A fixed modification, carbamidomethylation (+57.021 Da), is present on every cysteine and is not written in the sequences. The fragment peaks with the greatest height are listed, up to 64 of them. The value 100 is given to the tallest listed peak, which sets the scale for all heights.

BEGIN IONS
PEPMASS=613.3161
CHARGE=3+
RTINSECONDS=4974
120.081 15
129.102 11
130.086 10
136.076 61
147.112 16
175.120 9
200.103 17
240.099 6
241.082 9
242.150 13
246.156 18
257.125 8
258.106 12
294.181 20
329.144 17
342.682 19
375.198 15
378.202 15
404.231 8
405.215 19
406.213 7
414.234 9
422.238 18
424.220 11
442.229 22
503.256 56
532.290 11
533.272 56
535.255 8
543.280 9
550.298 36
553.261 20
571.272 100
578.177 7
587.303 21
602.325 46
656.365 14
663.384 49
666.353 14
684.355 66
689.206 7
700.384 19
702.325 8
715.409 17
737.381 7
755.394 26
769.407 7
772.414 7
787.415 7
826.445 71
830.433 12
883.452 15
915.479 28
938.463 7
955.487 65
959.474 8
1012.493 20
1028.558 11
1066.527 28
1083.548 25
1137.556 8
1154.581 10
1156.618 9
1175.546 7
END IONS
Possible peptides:
- PSGSLELAQEYLQQFK	very strong, 99%
Elemental formula: C83H128N20O27 | Matched intensity: 71% | Protein's organism: Rattus norvegicus | Neutral mass: 1836.926 Da
Assigned peaks: immonium F = 120.081, y1-H2O = 129.102, y1-NH3 = 130.086, immonium Y = 136.076, y1 = 147.112, internal AQ = 200.103, internal QE-H2O = 240.099, internal LQ = 242.150, internal QQ = 257.125, internal QE = 258.106, y2 = 294.181, b4 = 329.144, y3-H2O = 404.231, y3-NH3 = 405.215, a5 = 414.234, y3 = 422.238, b5-H2O = 424.220, b5 = 442.229, y4-H2O = 532.290, y4-NH3 = 533.272, a6 = 543.280, y4 = 550.298, b6-H2O = 553.261, b6 = 571.272, a7 = 656.365, y5 = 663.384, b7 = 684.355, b8-H2O = 737.381, b8 = 755.394, y6 = 826.445, b9 = 883.452, y7-NH3 = 938.463, y7 = 955.487, b10 = 1012.493, y8-NH3 = 1066.527, y8 = 1083.548, y9-NH3 = 1137.556, y9 = 1154.581

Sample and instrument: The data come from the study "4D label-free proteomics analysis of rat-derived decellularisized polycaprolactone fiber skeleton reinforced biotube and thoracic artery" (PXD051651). Sample organism: Rattus norvegicus. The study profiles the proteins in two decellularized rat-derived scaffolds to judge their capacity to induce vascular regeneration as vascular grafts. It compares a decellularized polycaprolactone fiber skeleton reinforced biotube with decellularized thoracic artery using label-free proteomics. Decellularized scaffolds trypsin-digested; peptides separated on EASY-nLC 1000 nano-UHPLC, NSI ionization, analysed label-free (4D) on Orbitrap Exploris 480. The protein sample was treated with trypsin for digestion. The fragments were produced by HCD.